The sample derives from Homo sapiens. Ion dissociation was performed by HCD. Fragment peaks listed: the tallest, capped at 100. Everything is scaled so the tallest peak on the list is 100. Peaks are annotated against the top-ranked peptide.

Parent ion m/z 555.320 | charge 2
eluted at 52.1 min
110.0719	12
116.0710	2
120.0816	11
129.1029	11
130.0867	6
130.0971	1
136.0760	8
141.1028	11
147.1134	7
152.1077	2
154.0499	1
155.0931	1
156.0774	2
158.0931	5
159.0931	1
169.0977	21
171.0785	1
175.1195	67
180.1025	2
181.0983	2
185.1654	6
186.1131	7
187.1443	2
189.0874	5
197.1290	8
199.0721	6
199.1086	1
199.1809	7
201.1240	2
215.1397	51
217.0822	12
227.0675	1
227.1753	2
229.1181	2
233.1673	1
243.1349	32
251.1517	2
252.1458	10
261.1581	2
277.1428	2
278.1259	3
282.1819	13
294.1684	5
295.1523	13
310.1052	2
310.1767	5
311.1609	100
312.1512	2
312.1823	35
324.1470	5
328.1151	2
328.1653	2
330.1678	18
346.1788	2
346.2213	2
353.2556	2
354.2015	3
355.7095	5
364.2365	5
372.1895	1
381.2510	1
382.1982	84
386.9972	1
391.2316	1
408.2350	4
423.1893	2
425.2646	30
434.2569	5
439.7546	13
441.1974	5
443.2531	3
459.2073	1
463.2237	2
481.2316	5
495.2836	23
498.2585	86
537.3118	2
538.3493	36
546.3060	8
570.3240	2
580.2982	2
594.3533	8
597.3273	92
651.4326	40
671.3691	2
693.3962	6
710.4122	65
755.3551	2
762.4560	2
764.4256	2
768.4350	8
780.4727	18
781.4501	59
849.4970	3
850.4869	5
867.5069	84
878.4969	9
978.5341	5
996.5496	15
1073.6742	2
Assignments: 110.0719 imm. H | 158.0931 y1-NH3+ | 175.1195 y1+ | 215.1397 a2+ | 243.1349 b2+ | 294.1684 y2-H2O+ | 295.1523 y2-NH3+ | 312.1823 y2+ | 330.1678 b3+ | 364.2365 internal LLH | 408.2350 y3-NH3+ | 425.2646 y3+ | 434.2569 y7++ | 441.1974 b4-H2O+ | 443.2531 internal SELL | 459.2073 b4+ | 538.3493 y4+ | 651.4326 y5+ | 762.4560 y6-H2O+ | 780.4727 y6+ | 849.4970 y7-H2O+ | 850.4869 y7-NH3+ | 867.5069 y7+ | 978.5341 y8-H2O+ | 996.5496 y8+
Interpretation: LESELLLHR (confidence 0.99)
Chemical formula: C49H84N14O15
Bond coverage: 8 of 8
Protein: Zinc finger and BTB domain-containing protein 47 (ZBTB47, Q9UFB7)
Residues: 474-482